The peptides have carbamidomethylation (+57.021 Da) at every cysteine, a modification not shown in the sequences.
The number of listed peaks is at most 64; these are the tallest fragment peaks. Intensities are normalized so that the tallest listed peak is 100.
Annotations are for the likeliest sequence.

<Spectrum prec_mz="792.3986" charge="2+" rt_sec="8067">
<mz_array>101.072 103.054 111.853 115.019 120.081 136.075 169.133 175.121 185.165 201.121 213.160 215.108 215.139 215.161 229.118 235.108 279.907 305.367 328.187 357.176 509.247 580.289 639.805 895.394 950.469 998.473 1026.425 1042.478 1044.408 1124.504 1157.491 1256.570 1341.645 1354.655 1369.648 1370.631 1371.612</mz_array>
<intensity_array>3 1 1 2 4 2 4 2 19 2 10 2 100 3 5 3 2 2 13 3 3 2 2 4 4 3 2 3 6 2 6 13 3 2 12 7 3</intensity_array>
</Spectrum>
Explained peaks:
215.139  y(2) +PV
1371.612  y(13)
213.160  b(2) +VL
328.187  b(3) +D
998.473  b(9)
1256.570  b(12) +SGN
1369.648  b(13) +I
1124.504  b(11)-H2O
185.165  a(2)
229.118  LD internal
235.108  FS internal
120.081  imm F
Peptide candidates: {"VLDFSNNAHSGNIPV": "moderate, 70%"}
Observed mass: 1582.783 Da

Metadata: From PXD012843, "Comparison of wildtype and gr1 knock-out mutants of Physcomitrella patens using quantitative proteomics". The sample originates from Physcomitrium patens. Conditions of this sample: material: protonema; treatment: low light; mixed genotypes: wild type background (plastid roGFP2 sensor line) and gr1 knockout. The proteins underwent trypsin digestion. Instrument = Q Exactive; fragmentation = HCD.